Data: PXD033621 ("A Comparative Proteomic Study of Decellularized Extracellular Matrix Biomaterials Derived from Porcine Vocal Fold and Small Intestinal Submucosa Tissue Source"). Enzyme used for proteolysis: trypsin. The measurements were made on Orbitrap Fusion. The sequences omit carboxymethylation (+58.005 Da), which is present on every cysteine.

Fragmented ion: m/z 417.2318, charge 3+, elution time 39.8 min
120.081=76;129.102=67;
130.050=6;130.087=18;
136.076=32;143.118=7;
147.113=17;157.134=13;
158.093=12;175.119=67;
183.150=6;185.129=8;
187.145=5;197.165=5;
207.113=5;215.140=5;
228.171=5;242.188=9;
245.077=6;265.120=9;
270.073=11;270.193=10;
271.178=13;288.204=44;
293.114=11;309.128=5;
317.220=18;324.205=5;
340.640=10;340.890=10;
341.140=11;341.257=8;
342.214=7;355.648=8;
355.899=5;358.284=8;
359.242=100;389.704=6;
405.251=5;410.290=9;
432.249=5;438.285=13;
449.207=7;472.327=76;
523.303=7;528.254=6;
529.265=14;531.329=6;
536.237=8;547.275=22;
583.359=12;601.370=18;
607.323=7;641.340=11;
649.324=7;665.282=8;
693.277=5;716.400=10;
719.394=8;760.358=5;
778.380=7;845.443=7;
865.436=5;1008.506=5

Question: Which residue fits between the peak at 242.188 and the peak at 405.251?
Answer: Subtraction gives 163.063, which matches the residue mass of tyrosine (Y) (163.063).

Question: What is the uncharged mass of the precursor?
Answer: Applying (m/z − 1.00728) × 3 yields 1248.674 Da.

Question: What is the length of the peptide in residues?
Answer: The peptide is 10 residues long.

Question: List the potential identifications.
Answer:
  LKYEN(+0.98)ELALR (prob. 98%)

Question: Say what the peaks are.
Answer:
* 136.076 = immonium Y
* 157.134 = int. LA-CO
* 158.093 = y1-NH3
* 175.119 = y1
* 185.129 = int. LA
* 242.188 = b2
* 245.077 = int. EN(+0.98)
* 265.120 = int. YE-CO
* 270.193 = y2-H2O
* 271.178 = y2-NH3
* 288.204 = y2
* 293.114 = int. YE
* 342.214 = y3-NH3
* 359.242 = y3
* 405.251 = b3
* 472.327 = y4
* 536.237 = int. KYEN(+0.98)
* 583.359 = y5-H2O
* 601.370 = y5
* 649.324 = b5
* 716.400 = y6
* 760.358 = b6-H2O
* 845.443 = y7
* 1008.506 = y8

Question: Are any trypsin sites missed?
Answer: After K2; 1 in total.

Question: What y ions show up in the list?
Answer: y1, y2, y3, y4, y5, y6, y7 and y8.

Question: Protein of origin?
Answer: Keratin 15 (KRT15, A0A8D1U7B0), residues 297 to 306 (other genes whose proteins hold it: 8).

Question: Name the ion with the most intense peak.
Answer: m/z: 359.242 | Ion: y3 | Description: the last 3 residues (ALR), charge 1+